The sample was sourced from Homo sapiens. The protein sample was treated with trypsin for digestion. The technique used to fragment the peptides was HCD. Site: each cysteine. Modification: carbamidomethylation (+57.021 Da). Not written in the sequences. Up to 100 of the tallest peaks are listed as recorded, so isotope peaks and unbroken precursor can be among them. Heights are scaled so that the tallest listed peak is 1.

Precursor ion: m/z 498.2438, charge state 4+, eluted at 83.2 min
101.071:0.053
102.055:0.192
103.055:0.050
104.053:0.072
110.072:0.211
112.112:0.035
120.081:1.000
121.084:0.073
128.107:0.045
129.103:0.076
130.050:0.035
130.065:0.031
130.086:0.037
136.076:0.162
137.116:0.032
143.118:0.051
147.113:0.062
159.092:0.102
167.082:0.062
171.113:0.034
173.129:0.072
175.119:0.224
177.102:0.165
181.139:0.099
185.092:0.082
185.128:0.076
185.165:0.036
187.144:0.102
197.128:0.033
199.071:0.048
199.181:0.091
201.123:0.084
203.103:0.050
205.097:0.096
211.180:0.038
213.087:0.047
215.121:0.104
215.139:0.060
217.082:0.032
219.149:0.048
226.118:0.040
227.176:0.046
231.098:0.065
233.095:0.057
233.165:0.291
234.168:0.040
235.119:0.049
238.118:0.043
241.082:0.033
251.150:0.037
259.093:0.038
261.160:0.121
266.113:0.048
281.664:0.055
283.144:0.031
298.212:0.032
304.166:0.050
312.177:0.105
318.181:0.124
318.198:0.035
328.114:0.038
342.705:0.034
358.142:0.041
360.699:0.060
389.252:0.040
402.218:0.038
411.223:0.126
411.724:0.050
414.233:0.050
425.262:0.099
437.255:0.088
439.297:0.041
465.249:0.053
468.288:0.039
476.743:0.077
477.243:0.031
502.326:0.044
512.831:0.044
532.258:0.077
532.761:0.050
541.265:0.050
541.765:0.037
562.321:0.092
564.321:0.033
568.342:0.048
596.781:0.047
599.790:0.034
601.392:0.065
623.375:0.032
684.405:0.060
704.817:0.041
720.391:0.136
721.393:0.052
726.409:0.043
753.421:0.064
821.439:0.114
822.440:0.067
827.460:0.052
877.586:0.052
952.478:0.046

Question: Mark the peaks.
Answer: 175.12 [y_1 +R], 312.18 [y_2 +H], 425.26 [y_3 +L], 562.32 [y_4 +H], 281.66 [y_4(2+)], 720.39 [y_6 +GT], 360.70 [y_6(2+)], 821.44 [y_7 +T], 411.22 [y_7(2+)], 952.48 [y_8 +M], 476.74 [y_8(2+)], 541.27 [y_9(2+) +E], 261.16 [b_2 +FL], 318.18 [b_3 +G], 465.25 [b_4 +F], 564.32 [b_5 +V], 402.22 [y_7-H2O(2+)], 532.26 [y_9-H2O(2+)], 596.78 [y_10-H2O(2+)], 704.82 [y_12-H2O(2+)], 233.17 [a_2], 437.26 [a_4], 143.12 [internal-LG-CO], 171.11 [internal-LG], 177.10 [internal-GF-CO], 199.07 [internal-DT-H2O], 203.10 [internal-TE-CO], 205.10 [internal-GF], 213.09 [internal-TE-H2O], 217.08 [internal-DT], 231.10 [internal-TE], 233.10 [internal-MT], 241.08 [internal-EE-H2O], 251.15 [internal-HL], 259.09 [internal-EE], 304.17 [internal-GFV], 102.06 [immonium E], 104.05 [immonium M], 110.07 [immonium H], 120.08 [immonium F], 121.08 [immonium F isotope], 234.17 [a_2 isotope], 411.72 [y_7(2+) isotope], 477.24 [y_8(2+) isotope], 532.76 [y_9-H2O(2+) isotope], 541.77 [y_9(2+) isotope], 721.39 [y_6 isotope], 822.44 [y_7 isotope]

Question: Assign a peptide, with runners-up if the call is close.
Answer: FLGFVDTEEMTGTHLHR [secure]

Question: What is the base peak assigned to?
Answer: m/z 120.081 is labelled immonium F, which refers to the immonium ion of phenylalanine.

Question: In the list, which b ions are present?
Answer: b2, b3, b4 and b5.

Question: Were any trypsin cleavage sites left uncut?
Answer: No missed cleavages.

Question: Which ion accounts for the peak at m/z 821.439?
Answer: Peak at m/z 821.439, assigned y_7: the last 7 residues (TGTHLHR), charge 1+.